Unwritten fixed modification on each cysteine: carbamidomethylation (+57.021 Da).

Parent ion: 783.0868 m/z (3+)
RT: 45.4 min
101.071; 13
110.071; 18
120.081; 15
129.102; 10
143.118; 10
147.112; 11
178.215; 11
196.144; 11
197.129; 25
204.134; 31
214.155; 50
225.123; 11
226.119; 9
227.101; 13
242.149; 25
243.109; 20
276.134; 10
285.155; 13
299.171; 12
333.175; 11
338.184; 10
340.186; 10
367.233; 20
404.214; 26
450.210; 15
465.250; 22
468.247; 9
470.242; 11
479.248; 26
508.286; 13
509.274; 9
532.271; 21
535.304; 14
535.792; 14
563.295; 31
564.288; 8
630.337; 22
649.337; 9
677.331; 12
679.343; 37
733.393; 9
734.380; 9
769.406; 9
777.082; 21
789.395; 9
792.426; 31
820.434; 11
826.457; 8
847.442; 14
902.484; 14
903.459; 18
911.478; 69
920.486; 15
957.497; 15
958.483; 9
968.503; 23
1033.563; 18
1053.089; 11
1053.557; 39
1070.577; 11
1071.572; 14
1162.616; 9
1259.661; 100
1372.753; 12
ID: QLGLNPQSHLPELQLFQAEGK (confident, 99%)
Elemental formula: C105H167N29O32
Theoretical neutral mass: 2346.2332 Da
Error: +2.3 ppm
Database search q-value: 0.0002
Neutral mass: 2346.239 Da
Specificity: one end was not made by the enzyme
Order not shown by the fragments: Q1-L2, P6-H9
Fragment matches: y1 +K at 147.112, y2 +G at 204.134, y3 +E at 333.175, y4 +A at 404.214, y5 +Q at 532.271, y6 +F at 679.343, y7 +L at 792.426, y8 +Q at 920.486, y9 +L at 1033.563, y10 +E at 1162.616, y11 +P at 1259.661, y11^2+ at 630.337, y12 +L at 1372.753, y16^2+ at 911.478, y17^2+ +N at 968.503, y19^2+ +GL at 1053.557, b2 +QL at 242.149, b3 +G at 299.171, y1-H2O at 129.102, y8-H2O at 902.484, y8-NH3 at 903.459, b2-NH3 at 225.123, b5-H2O at 508.286, b5-NH3 at 509.274, b7-H2O at 733.393, b7-NH3 at 734.380, b8-H2O at 820.434, b9-H2O at 957.497, b9-NH3 at 958.483, b9-H2O^2+ at 479.248, b10-H2O at 1070.577, b10-NH3 at 1071.572, b10-H2O^2+ at 535.792, b12-NH3^2+ at 649.337, b14-H2O^2+ at 769.406, b15-NH3^2+ at 826.457, a1 at 101.071, a2 at 214.155, precursor-H2O^3+ at 777.082, int. PQ at 226.119, int. PE at 227.101, int. FQ at 276.134, int. GLN at 285.155, int. SHL at 338.184, int. LPE at 340.186, int. PQSH at 450.210, int. PELQ at 468.247, int. PQSHL at 563.295, imm H at 110.071, imm F at 120.081

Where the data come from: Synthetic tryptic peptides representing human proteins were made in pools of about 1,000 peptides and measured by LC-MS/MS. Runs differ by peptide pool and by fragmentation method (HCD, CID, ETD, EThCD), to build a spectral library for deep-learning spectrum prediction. The peptide ions were fragmented by HCD; the mass spectrometer was Orbitrap Fusion ETD. Origin: chemical peptide synthesis.